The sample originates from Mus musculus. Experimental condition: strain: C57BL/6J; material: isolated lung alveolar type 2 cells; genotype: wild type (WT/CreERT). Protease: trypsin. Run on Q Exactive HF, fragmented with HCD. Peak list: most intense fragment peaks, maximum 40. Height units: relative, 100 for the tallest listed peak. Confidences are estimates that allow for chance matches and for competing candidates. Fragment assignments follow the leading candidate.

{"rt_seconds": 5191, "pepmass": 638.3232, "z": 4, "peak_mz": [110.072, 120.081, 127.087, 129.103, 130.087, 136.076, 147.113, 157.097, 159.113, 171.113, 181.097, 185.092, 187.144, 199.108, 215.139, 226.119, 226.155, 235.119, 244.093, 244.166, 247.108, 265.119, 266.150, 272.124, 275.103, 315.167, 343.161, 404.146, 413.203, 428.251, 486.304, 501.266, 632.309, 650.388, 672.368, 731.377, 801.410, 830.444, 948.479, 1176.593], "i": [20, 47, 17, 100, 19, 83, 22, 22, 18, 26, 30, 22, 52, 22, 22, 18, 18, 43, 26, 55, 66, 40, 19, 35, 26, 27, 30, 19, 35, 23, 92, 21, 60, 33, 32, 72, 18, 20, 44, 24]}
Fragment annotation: y1 at 147.113; y2 at 244.166; b3 at 315.167; b5 at 501.266; b6 at 632.309; b7 at 731.377; b8 at 830.444; y1-H2O at 129.103; y1-NH3 at 130.087; y2-H2O at 226.155; imm F at 120.081
Candidates: {"KGESVMVVPTLSEEEAK(cam)QC(cam)FPK": "25%", "something else": "75%"}
Neutral mass: 2549.264 Da